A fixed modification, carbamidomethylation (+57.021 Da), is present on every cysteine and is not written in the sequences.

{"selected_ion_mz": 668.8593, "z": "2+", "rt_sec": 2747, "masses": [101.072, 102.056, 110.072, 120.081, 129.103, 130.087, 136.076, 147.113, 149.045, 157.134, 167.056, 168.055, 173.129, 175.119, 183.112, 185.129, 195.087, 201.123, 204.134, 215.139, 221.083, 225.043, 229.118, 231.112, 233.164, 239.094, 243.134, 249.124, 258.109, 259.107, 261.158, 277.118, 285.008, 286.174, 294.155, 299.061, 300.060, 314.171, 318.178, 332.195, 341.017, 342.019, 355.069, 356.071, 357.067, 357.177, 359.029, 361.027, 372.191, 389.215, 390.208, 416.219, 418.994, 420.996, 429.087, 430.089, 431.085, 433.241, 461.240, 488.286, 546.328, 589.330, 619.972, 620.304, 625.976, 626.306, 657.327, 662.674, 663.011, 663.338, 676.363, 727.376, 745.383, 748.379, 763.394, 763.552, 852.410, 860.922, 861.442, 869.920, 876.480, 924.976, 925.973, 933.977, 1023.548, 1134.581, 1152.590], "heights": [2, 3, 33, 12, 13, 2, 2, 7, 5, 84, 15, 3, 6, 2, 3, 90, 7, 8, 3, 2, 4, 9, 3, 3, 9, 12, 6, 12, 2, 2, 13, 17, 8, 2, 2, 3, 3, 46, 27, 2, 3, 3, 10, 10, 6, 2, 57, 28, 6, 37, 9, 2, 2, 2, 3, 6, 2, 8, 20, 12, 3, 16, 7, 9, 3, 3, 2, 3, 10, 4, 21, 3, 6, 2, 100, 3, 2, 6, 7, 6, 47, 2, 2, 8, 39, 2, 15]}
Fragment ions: {"imm(E)": 102.056, "imm(F)": 120.081, "y1-H2O": 129.103, "y1-NH3": 130.087, "y1": 147.113, "a2": 157.134, "internal-IS-CO": 173.129, "internal-IS-H2O": 183.112, "b2": 185.129, "internal-IS": 201.123, "y2": 204.134, "internal-LE-CO": 215.139, "internal-LE": 243.134, "internal-EF-CO": 249.124, "internal-EF-H2O": 259.107, "y3": 261.158, "internal-EF": 277.118, "a3": 286.174, "b3": 314.171, "y4": 318.178, "y5-NH3": 372.191, "y5": 389.215, "b4": 461.240, "y6": 488.286, "y7": 589.330, "y8": 676.363, "y9-H2O": 745.383, "y9": 763.394, "y10": 876.480, "y11": 1023.548, "y12-H2O": 1134.581, "y12": 1152.590}
Proposed peptide: ALEFISSTVAGGGK (99%)
Error: +0.5 ppm
Matched intensity: 65%
Cleavages seen: 12 of 13
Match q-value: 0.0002
Neutral mass: 1335.704 Da

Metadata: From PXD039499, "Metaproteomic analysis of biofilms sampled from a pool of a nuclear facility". The digest was prepared with trypsin. Data were collected on Q Exactive HF.